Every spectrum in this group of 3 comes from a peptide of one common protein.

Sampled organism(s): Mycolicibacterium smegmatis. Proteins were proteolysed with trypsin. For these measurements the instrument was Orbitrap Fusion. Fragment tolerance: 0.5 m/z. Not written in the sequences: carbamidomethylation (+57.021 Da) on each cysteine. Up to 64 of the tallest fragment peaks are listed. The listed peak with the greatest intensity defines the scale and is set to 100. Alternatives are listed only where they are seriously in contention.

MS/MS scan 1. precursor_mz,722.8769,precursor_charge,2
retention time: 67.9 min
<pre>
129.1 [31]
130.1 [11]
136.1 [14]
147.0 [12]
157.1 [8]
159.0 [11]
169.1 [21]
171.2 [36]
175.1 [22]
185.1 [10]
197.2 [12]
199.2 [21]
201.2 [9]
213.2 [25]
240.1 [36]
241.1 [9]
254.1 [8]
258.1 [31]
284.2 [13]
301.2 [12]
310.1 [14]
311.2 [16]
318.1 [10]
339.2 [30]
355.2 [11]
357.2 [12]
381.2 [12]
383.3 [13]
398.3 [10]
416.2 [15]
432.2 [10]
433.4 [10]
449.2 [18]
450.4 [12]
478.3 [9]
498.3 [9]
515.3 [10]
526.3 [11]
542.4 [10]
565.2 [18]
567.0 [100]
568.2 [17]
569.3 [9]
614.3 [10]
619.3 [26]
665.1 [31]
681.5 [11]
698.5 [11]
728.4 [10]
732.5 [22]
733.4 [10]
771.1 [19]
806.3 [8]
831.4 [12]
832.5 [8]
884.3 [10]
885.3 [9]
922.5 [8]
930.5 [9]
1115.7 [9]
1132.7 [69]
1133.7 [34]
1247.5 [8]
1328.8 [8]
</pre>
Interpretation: VVDDNAVIGIMNGK 0.99
Fragment matches: 129.1 y1-H2O, 147.0 y1, 171.2 a2, 199.2 b2, 301.2 y3-NH3, 318.1 y3, 416.2 y8(2+), 432.2 y4-NH3, 449.2 y4, 515.3 a5, 526.3 b5-NH3, 614.3 b6, 619.3 y6, 732.5 y7, 733.4 y7 iso1, 831.4 y8

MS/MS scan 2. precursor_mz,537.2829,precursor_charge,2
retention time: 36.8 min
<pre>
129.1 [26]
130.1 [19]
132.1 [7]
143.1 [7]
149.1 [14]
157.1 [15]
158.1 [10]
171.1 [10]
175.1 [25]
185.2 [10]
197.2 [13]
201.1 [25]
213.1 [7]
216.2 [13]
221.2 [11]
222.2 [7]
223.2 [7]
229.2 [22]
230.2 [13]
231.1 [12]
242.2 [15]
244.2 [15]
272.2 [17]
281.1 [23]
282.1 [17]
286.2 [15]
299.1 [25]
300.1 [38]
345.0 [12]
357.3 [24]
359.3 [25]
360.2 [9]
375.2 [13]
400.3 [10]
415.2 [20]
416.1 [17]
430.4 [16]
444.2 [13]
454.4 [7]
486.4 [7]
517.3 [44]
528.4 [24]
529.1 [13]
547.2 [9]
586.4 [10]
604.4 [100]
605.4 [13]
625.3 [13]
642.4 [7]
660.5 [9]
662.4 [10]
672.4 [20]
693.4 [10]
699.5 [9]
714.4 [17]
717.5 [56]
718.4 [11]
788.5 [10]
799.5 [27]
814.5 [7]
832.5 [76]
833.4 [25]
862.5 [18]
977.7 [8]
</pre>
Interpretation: GALDLSSGTPR 0.99
Fragment matches: 129.1 b2, 157.1 y1-H2O, 175.1 y1, 242.2 b3, 272.2 y2, 357.3 b4, 359.3 y7(2+), 430.4 y4, 517.3 y5, 528.4 p-H2O(2+), 586.4 y6-H2O, 604.4 y6, 605.4 y6 iso1, 699.5 y7-H2O, 717.5 y7, 718.4 y7 iso1, 814.5 y8-H2O, 832.5 y8, 833.4 y8 iso1

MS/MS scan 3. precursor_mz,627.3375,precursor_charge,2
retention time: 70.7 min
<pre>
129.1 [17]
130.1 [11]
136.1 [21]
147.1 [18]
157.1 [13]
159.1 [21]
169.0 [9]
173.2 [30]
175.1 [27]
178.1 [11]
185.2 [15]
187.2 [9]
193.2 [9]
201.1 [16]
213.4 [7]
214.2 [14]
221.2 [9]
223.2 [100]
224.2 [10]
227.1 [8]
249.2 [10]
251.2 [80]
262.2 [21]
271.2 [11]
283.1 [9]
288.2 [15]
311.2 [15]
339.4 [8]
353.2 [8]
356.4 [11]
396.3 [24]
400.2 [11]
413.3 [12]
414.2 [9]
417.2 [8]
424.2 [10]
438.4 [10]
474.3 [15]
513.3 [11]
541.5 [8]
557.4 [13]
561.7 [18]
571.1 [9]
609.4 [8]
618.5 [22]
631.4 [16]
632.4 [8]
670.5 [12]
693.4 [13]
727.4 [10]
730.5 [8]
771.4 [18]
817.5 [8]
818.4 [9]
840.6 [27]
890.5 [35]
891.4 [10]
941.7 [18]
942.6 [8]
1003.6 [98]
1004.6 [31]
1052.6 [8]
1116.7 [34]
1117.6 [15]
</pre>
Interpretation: HLYFYLERI 0.99
Fragment matches: 136.1 imm. Y, 223.2 a2, 251.2 b2, 271.2 y2-NH3, 288.2 y2, 396.3 b3-H2O, 400.2 y3-NH3, 417.2 y3, 513.3 y4-NH3, 618.5 p-H2O(2+), 693.4 y5, 840.6 y6, 1003.6 y7, 1004.6 y7 iso1, 1116.7 y8, 1117.6 y8 iso1

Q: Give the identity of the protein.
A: DUF4334 domain-containing protein (MSMEG_6352, A0R5X9).

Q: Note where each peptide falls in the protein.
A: VVDDNAVIGIMNGK (124-137), GALDLSSGTPR (138-148), HLYFYLERI (149-157).

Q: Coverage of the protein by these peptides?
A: The peptides cover 34 of the 157 residues, i.e. 22%.